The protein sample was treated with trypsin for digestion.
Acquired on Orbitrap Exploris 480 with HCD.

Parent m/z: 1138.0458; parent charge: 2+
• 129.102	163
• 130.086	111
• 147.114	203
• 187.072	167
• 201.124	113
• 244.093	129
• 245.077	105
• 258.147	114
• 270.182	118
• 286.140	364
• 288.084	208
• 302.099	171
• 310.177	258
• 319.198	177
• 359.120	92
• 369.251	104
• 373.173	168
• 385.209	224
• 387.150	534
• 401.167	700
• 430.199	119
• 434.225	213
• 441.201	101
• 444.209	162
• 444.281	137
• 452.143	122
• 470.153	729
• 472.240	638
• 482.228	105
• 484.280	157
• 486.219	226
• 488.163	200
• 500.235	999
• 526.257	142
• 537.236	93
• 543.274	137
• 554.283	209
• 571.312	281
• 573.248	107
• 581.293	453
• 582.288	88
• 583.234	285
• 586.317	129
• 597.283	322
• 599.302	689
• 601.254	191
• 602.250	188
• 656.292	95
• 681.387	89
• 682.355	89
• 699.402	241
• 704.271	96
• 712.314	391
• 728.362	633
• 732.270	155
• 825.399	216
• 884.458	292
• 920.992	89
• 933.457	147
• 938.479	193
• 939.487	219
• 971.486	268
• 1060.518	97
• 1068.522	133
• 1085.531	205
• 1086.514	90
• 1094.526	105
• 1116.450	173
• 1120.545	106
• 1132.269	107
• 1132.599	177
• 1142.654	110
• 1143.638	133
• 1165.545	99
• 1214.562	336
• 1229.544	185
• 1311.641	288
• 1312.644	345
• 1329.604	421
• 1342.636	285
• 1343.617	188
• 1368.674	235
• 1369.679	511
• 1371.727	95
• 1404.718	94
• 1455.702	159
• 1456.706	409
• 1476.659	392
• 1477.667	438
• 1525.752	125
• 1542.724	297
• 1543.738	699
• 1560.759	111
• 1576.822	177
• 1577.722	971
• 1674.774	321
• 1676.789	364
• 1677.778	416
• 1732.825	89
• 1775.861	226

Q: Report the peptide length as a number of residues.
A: Length: 21 residues.

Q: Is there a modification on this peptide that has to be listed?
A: No, none to report.

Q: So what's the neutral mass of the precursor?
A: The expression (m/z − 1.00728) × 2 evaluates to 2274.077 Da.

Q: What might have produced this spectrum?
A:
1. VDDGIVVTFDENSGVFFDTAK (confidence 99%)

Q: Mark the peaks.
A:
mz,ion
129.102,y1-H2O
130.086,y1-NH3
147.114,y1
201.124,y2-NH3
270.182,int. GIV
286.140,int. DGI
288.084,int. DDG
319.198,y3
359.120,int. DEN
369.251,int. GIVV
385.209,int. DGIV
387.150,b4
401.167,int. DDGI
434.225,y4
472.240,a5
482.228,b5-H2O
500.235,b5
543.274,y10 2+
571.312,a6
581.293,y5
599.302,b6
656.292,y12-H2O 2+
728.362,y6
884.458,y8
971.486,y9
1085.531,y10
1214.562,y11
1329.604,y12
1476.659,y13
1477.667,y13 iso1
1577.722,y14
1676.789,y15
1677.778,b16-NH3
1775.861,y16
Probable second peptide in the scan: EGGEDLMSSGPFELLDATDYK/2 at m/z 1137.51, with b2 187.072, b3 244.093, y2 310.177, b5 488.163, y6 712.314, y7 825.399, y8 938.479, y11 1311.641, y12 1368.674, y13 1455.702